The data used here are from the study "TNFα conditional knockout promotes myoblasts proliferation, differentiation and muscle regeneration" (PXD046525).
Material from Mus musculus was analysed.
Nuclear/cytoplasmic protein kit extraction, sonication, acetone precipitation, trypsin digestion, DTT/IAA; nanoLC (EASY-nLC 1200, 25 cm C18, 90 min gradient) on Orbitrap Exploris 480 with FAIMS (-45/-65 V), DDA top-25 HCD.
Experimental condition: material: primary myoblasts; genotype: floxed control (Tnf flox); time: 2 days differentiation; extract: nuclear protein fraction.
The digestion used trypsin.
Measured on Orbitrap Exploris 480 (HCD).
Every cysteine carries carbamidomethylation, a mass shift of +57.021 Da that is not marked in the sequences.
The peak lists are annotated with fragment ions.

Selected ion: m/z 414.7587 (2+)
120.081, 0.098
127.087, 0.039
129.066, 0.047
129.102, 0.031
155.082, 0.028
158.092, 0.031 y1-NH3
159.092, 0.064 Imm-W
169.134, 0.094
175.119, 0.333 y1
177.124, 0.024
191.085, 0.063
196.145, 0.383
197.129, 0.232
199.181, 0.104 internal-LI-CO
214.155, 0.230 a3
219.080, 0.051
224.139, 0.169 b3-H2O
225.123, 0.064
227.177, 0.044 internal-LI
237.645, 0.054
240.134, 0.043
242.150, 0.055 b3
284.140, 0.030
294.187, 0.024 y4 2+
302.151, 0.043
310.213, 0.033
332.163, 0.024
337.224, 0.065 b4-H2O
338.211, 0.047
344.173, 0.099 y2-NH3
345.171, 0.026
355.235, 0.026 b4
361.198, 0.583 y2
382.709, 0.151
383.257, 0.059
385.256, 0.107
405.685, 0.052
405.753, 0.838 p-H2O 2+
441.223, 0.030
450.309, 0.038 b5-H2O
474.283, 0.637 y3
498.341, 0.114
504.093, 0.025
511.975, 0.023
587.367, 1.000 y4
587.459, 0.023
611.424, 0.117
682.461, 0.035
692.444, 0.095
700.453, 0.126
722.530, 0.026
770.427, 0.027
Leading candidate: GLALIWR
Estimated probability: 0.55
Close rivals: GALLIWR (prob. 0.25); other (prob. 0.20)